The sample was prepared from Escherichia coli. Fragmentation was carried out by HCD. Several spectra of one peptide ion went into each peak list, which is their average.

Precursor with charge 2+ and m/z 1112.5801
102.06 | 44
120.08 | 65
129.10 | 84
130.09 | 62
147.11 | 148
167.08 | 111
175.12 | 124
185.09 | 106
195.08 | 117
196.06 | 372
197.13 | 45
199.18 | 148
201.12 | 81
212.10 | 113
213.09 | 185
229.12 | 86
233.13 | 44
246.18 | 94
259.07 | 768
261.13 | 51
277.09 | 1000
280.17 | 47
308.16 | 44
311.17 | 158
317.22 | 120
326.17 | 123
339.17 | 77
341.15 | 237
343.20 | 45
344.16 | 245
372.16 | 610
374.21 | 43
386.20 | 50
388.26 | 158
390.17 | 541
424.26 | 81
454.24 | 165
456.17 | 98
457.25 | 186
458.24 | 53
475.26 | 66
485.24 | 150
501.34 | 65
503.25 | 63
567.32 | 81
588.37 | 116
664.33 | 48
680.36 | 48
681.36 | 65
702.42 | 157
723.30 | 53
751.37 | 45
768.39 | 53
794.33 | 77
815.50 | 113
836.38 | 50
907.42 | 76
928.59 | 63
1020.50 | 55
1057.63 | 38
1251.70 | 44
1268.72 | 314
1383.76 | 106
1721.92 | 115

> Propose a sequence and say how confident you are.
E(pyro)M(ox)LIADGIDPNELLNSLAAVK 0.99

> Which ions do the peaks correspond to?
102.06 imm. E | 129.10 y1-H2O | 130.09 y1-NH3 | 147.11 y1 | 195.08 b2-CH4SO | 246.18 y2 | 259.07 b2 | 308.16 b3-CH4SO | 317.22 y3 | 326.17 int. IDP | 341.15 int. PNE | 343.20 int. SLAA | 344.16 a3 | 372.16 b3 | 374.21 int. M(ox)LI | 386.20 int. NSLA | 388.26 y4 | 454.24 int. PNEL | 456.17 int. DPNE | 457.25 a4 | 458.24 a4 iso1 | 485.24 b4 | 501.34 y5 | 567.32 int. PNELL | 588.37 y6 | 664.33 b7-CH4SO | 681.36 int. PNELLN | 702.42 y7 | 815.50 y8 | 928.59 y9 | 1057.63 y10 | 1251.70 y12-NH3 | 1268.72 y12 | 1383.76 y13 | 1721.92 y17-H2O

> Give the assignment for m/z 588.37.
The signal at m/z 588.37 is annotated y6: the last 6 residues (SLAAVK), charge 1+.

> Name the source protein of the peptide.
DNA-binding protein H-NS (hns, P0ACF8), residues 63 to 83.